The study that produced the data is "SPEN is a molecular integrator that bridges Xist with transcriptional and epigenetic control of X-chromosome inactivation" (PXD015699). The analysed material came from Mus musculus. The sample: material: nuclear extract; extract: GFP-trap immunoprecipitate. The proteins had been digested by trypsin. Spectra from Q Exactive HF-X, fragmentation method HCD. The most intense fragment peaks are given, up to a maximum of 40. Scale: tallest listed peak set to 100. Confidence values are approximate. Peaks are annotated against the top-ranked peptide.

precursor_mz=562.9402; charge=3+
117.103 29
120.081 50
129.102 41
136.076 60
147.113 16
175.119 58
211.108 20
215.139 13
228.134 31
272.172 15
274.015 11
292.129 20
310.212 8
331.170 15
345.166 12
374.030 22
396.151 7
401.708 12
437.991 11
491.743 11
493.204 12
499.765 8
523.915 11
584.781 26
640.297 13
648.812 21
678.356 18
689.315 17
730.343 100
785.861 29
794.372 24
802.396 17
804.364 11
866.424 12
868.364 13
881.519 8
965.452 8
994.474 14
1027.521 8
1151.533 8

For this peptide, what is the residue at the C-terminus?
Arginine (R)

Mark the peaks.
y_1 +R at 175.119; y_7++ at 491.743; y_8++ +W at 584.781; y_9++ +Q at 648.812; y_10++ +Y at 730.343; y_11++ +Q at 794.372; b_2 +VQ at 228.134; y_7-NH3 at 965.452; y_8-NH3 at 1151.533; y_9-NH3++ at 640.297; y_11-NH3++ at 785.861; b_2-NH3 at 211.108; int. QY at 292.129; immonium Y at 136.076

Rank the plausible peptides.
VQYQWYLMERDR (confidence 0.99)

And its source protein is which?
NADH dehydrogenase [ubiquinone] 1 alpha subcomplex subunit 1 (Ndufa1, O35683), residues 41 to 52.

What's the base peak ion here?
Identity of m/z 730.343: y_10++ - the last 10 residues (YQWYLMERDR), charge 2+.